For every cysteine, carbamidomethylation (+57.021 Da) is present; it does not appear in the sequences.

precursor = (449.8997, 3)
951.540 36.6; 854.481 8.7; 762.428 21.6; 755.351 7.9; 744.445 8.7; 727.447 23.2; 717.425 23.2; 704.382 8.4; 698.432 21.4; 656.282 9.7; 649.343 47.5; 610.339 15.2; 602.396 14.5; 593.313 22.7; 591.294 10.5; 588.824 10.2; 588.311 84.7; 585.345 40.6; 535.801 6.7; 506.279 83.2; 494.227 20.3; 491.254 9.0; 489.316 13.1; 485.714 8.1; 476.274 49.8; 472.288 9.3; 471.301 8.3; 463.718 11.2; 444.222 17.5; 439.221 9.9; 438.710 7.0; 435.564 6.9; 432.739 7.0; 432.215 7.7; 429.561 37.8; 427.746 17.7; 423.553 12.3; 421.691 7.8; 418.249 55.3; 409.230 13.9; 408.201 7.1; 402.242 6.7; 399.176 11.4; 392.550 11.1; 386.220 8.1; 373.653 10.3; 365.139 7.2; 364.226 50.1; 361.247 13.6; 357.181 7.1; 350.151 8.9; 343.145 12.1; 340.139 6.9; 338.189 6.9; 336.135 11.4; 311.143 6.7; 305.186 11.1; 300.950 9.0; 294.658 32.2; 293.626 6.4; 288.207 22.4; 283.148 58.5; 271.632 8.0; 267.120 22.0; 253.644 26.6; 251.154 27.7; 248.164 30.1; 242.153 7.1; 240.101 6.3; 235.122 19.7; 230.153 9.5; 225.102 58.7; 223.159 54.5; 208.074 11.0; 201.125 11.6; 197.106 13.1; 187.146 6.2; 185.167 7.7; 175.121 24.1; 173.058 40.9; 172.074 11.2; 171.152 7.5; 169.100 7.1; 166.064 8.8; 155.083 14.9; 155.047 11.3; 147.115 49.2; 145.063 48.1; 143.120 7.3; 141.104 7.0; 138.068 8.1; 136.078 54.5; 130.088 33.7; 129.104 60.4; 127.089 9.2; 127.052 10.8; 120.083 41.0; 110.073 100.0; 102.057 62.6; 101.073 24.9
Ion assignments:
147.115 → y1 +K
248.164 → y2 +T
361.247 → y3 +I
489.316 → y4 +Q
602.396 → y5 +I
717.425 → y6 +D
854.481 → y7 +H
427.746 → y7++
951.540 → y8 +P
476.274 → y8++
392.550 → y10+++ +SH
173.058 → b1 +(+43.01)-E
373.653 → b6++
494.227 → b8++ +IQ
129.104 → y1-H2O
130.088 → y1-NH3
230.153 → y2-H2O
471.301 → y4-H2O
472.288 → y4-NH3
535.801 → y9-H2O++
485.714 → b8-NH3++
145.063 → a1
444.222 → parent-NH3+++
350.151 → PHD internal
357.181 → DIQ internal
591.294 → PHDIQ internal
704.382 → PHDIQI internal
101.073 → immonium Q
102.057 → immonium E
110.073 → immonium H
Putative peptide: (+43.01)-ESHPHDIQITK
Est. probability: 85%
Competing matches: none in contention
PTMs: carbamylation on the N-terminus | Chemical formula: C57H90N18O20 | Backbone bonds with an ion: 9 of 10 | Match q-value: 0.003 | Protein match: Inosine-5'-monophosphate dehydrogenase (guaB, A0A1D2KFH5) | Position in protein: 472-482 | Species: Brochothrix thermosphacta | Measured neutral mass: 1346.677 Da | Order taken from the database: S2-H3

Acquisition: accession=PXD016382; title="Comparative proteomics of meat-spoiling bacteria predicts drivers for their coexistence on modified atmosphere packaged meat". Experimental condition: material: bacterial cells; medium: meat simulation medium; time: exponential growth phase. Digestion of the proteins employed trypsin. Mass spectrometer Q Exactive HF-X, fragmentation HCD.